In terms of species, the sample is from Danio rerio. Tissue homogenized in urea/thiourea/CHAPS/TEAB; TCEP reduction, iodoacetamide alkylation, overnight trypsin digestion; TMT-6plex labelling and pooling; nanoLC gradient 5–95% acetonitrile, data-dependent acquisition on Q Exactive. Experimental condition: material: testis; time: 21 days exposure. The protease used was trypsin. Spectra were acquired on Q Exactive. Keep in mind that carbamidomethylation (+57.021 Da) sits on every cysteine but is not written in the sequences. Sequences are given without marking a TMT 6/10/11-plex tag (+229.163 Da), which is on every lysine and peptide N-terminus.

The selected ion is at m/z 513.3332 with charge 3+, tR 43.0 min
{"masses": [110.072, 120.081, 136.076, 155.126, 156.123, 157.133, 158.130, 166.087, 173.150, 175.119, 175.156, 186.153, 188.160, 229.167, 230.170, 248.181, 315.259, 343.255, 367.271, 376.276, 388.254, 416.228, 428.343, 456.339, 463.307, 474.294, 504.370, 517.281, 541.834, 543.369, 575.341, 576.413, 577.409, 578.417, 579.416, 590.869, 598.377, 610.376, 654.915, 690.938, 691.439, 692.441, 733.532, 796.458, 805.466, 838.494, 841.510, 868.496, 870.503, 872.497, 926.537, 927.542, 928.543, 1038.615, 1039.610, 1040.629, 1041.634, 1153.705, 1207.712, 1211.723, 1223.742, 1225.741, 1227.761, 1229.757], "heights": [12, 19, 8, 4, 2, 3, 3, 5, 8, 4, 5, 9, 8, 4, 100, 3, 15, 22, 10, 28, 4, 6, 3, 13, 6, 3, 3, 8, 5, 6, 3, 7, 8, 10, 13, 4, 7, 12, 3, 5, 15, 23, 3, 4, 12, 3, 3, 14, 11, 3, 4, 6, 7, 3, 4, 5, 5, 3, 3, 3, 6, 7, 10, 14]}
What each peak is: 230.170 = cleaved tag, 376.276 = y1+, 343.255 = b1+, 120.081 = immonium F, 315.259 = a1+, 456.339 = b2+, 805.466 = b5+, 367.271 = y2++, 598.377 = y6++, 543.369 = b3+, 541.834 = y5++, 428.343 = a2+, 733.532 = y2+
Top candidate: LLSFDKK - 95%
Modified residues: only the fixed ones
Elemental formula: C64[13C]12H127N12[15N]3O17
Error: -4.6 ppm
Backbone bonds with an ion: 5 of 6
Protein: Glutathione S-transferase rho (gstr, Q1L907)
Protein positions: 35-41
Species: Danio rerio
Precursor neutral mass: 1536.978 Da